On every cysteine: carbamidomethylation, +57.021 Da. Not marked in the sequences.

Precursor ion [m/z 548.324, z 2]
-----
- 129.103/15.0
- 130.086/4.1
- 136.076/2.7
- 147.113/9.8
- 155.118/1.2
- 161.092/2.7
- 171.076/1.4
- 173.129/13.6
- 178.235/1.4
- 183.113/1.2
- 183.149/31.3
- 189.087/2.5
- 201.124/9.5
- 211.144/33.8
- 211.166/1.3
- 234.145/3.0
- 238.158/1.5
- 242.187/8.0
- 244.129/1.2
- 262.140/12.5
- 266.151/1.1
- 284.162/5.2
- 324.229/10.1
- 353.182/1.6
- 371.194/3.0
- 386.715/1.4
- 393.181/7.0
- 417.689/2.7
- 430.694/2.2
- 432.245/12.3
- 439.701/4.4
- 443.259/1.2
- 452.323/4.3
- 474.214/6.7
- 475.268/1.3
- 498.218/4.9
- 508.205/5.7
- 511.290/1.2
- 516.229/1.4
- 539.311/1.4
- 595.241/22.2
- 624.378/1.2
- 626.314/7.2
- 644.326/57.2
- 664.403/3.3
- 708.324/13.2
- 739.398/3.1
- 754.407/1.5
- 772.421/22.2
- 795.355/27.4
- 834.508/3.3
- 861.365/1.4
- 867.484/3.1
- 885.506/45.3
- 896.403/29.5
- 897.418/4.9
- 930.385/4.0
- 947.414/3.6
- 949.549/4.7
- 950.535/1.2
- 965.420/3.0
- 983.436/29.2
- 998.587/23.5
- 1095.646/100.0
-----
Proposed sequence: PLLKPDGLDK
Assignment confidence: secure
PTMs: none
Monoisotopic mass: 1094.6336 Da
Explained intensity: 64%
Cleavages seen: 7 of 9
From protein: Zinc finger CCHC domain-containing protein 24-like (LOC113497484, A0A7E5VWZ5)
Position in protein: 51-60
Protein's organism: Trichoplusia ni
Residues whose order the peaks leave open: P5-D6, G7-L8
Peaks accounted for: 147.11 -> y1 | 262.14 -> y2 | 432.25 -> y4 | 644.33 -> y6 | 772.42 -> y7 | 386.72 -> y7²⁺ | 885.51 -> y8 | 443.26 -> y8²⁺ | 998.59 -> y9 | 211.14 -> b2 | 324.23 -> b3 | 452.32 -> b4 | 664.40 -> b6 | 834.51 -> b8 | 475.27 -> b9²⁺ | 129.10 -> y1-H2O | 130.09 -> y1-NH3 | 244.13 -> y2-H2O | 626.31 -> y6-H2O | 754.41 -> y7-H2O | 183.15 -> a2 | 1095.65 -> parent | 242.19 -> internal LK | 498.22 -> internal PDGLD

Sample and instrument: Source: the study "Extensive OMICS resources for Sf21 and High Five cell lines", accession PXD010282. Organisms in this study: Spodoptera frugiperda and Trichoplusia ni. Sample conditions: strain: High Five; material: cells; extract: tryptic peptides, high pH reversed-phase prefractionated; method: MaxQuant Andromeda peak list, HCD FTMS. Proteolytic enzyme: trypsin. Charge deconvolution was applied to those fragments whose charge was readable.